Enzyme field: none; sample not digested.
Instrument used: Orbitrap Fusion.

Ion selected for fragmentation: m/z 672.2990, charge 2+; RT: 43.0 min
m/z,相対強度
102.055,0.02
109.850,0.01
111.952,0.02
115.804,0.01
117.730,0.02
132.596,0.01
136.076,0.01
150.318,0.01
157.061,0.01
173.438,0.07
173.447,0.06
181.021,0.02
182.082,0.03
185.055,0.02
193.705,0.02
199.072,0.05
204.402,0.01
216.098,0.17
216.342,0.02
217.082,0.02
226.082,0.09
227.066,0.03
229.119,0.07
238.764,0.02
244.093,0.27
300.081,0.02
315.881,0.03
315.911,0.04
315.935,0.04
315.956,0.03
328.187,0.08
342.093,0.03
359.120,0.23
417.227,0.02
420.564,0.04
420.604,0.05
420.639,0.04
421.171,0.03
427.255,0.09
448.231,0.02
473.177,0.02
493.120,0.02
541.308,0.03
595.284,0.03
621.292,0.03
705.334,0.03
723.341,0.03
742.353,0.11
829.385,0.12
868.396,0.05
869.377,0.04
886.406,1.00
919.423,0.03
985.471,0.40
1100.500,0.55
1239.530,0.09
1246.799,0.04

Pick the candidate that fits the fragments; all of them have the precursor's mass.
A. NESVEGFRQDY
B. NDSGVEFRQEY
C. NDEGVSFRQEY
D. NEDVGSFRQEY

Best fit: D
Counting the matched b and y ions gives 4 for A, 3 for B, 6 for C and 9 for D.

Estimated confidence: confident, 99%
Annotation:
  102.055 E immonium
  136.076 Y immonium
  182.082 y1
  216.098 a2
  226.082 b2-H2O
  227.066 b2-NH3
  244.093 b2
  342.093 b3-NH3
  359.120 b3
  421.171 y3-H2O
  448.231 int. GSFR
  595.284 y4
  742.353 y5
  829.385 y6
  868.396 y7-H2O
  869.377 y7-NH3
  886.406 y7
  985.471 y8
  1100.500 y9